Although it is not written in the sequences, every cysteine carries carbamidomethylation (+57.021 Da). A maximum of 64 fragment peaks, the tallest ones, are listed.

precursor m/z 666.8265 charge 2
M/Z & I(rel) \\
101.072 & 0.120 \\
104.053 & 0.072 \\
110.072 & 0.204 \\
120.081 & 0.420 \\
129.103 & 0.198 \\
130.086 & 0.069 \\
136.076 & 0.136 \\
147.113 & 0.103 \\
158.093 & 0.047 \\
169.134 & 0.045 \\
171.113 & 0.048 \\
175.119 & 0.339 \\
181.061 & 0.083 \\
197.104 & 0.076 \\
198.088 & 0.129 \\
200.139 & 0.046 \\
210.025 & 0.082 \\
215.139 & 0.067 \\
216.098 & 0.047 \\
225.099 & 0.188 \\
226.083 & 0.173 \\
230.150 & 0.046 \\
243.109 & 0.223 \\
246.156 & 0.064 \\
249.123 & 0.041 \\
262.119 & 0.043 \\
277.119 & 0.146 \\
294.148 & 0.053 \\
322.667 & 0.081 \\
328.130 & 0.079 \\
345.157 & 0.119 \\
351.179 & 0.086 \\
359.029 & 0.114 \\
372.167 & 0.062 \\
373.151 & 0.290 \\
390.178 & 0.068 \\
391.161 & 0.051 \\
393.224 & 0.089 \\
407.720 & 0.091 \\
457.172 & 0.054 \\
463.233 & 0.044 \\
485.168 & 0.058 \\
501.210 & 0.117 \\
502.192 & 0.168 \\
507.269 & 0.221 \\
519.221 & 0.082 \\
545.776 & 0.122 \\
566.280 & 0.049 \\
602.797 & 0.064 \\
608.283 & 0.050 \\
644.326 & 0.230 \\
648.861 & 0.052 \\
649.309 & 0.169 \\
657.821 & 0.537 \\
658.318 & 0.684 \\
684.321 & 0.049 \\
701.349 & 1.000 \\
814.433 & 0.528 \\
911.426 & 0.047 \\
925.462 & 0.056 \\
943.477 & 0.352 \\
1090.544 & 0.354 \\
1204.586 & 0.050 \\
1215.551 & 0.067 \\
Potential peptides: {"QNFEIGHNFAR": "99%"}
PTMs: none
Molecular formula: C59H85N19O17
Precursor mass error: +1.0 ppm
Backbone bonds with an ion: 10 of 10
Protein: Dedicator of cytokinesis protein 6 (DOCK6, Q96HP0)
Species: Homo sapiens
Neutral mass: 1331.638 Da
Fragment ions:
101.072 → a(1)
110.072 → imm(H)
120.081 → imm(F)
158.093 → y(1)-17
171.113 → int(IG)
175.119 → y(1)
225.099 → b(2)-18
226.083 → b(2)-17
243.109 → b(2)
246.156 → y(2)
249.123 → int(FE-28)
262.119 → int(NF)
277.119 → int(FE)
322.667 → y(5)(2+)
351.179 → y(6)(2+)
372.167 → b(3)-18
373.151 → b(3)-17
390.178 → b(3)
391.161 → int(NFE)
393.224 → y(3)
407.720 → y(7)(2+)
463.233 → y(8)-18(2+)
501.210 → b(4)-18
502.192 → b(4)-17
507.269 → y(4)
519.221 → b(4)
545.776 → y(9)(2+)
602.797 → y(10)(2+)
644.326 → y(5)
657.821 → precursor-18(2+)
658.318 → precursor-17(2+)
684.321 → y(6)-17
701.349 → y(6)
814.433 → y(7)
925.462 → y(8)-18
943.477 → y(8)
1090.544 → y(9)
1204.586 → y(10)

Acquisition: Species sampled: Homo sapiens. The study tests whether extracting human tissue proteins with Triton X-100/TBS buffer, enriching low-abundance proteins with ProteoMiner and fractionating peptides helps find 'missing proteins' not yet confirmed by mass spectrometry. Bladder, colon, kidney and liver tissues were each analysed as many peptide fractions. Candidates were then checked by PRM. The sample: material: kidney tissue; method: LC-MS/MS, Q Exactive HF. The sample was digested using trypsin. Dissociation method: HCD.